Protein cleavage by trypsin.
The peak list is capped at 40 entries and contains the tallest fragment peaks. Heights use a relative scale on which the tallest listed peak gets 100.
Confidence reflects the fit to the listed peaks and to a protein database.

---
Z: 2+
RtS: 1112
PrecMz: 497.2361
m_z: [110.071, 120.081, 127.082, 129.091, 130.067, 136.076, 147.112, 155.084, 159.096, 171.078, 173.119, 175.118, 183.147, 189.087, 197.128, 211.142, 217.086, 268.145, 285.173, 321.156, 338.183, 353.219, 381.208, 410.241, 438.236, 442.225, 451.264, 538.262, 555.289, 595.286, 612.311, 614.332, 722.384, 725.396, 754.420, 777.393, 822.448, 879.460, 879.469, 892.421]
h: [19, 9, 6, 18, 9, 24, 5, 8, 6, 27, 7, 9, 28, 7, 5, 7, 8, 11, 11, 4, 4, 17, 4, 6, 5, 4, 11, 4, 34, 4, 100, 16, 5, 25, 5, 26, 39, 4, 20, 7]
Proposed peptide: TDYYIYR
Reliability: 99%
Modified residues: none
Elemental formula: C47H64N10O14
Theoretical neutral mass: 992.4603 Da
Explained intensity: 20%
Bond coverage: 6 of 6
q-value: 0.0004
Order not shown by the fragments: none
Fragment matches: 777.393 y(5) | 136.076 imm Y | 614.332 y(4) | 451.264 y(3) | 175.118 y(1) | 217.086 b(2) | 189.087 a(2) | 892.421 y(6) | 321.156 y(2)-NH3 | 338.183 y(2)